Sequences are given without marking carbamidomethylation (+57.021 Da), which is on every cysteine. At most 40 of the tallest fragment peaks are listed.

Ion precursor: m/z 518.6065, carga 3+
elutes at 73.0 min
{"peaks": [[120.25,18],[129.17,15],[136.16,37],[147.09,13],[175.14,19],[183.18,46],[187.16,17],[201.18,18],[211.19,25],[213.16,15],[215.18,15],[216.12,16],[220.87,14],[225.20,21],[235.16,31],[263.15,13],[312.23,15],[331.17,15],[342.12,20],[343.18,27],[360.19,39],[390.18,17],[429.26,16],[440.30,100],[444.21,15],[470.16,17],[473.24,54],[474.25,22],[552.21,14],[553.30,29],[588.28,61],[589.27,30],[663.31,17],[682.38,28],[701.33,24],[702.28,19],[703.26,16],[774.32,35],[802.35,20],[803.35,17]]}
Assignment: NTDIADELELPPVK (secure, 99%)
Mods: none | Molecular formula: C68H112N16O25 | Calculated monoisotopic mass: 1552.7985 Da | Mass error: -0.5 ppm | Intensity explained: 26% | Observed mass: 1552.798 Da | Order not shown by the fragments: N1-T2, A5-L8, P12-V13
Peak annotations:
y4	440.30
y5	553.30
y6	682.38
y3	343.18
b2	216.12
b4	444.21
b3	331.17
y4(2+)	220.87
y1	147.09

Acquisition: The sample under study is from Salmonella phage SPN3US. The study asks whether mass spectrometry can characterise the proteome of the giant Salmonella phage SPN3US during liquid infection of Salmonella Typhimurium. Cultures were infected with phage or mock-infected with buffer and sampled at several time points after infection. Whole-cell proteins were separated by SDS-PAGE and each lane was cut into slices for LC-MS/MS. Recorded for this sample: material: cells; medium: M9CA medium with glucose. Protease for the digest: trypsin. Mass spectrometer: Orbitrap Fusion Lumos. Fragment m/z values are accurate only to about 0.5.